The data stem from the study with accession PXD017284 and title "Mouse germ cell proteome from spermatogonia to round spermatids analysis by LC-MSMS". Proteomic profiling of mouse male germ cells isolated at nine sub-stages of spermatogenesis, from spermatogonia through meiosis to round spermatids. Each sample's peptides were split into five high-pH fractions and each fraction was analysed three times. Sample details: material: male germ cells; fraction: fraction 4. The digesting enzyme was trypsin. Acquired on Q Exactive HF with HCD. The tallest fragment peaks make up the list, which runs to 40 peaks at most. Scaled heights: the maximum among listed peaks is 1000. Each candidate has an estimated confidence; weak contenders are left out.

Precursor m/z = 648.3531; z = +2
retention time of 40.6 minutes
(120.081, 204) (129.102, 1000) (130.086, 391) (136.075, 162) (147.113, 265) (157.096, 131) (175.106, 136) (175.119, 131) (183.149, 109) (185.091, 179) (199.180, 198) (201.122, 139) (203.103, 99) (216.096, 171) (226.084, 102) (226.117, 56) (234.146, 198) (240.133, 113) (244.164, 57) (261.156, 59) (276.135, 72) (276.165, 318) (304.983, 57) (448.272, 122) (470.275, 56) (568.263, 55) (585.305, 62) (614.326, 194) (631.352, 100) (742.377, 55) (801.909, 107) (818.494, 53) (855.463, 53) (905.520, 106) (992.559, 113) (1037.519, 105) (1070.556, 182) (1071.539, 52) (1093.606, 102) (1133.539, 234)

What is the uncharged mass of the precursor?
From (m/z − 1.00728) × 2 we get 1294.692 Da.

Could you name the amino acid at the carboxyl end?
K = lysine.

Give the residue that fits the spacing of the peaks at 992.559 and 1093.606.
The gap is 101.047, which matches threonine (T), residue mass 101.048.

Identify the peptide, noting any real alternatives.
TTTSSGLTVTLSK
Confidence in the match: firm, 99%
Not ruled out: none found

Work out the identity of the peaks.
ion	m/z
y1 +K	147.113
y2 +S	234.146
y4 +TL	448.272
y8	818.494
y9 +S	905.520
y10 +S	992.559
y11 +T	1093.606
b2 +TT	203.103
y1-H2O	129.102
y1-NH3	130.086
b2-H2O	185.091
a2	175.106

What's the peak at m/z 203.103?
At m/z 203.103: b2, corresponding to the first 2 residues (TT), charge 1+.

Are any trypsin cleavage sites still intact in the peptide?
None present.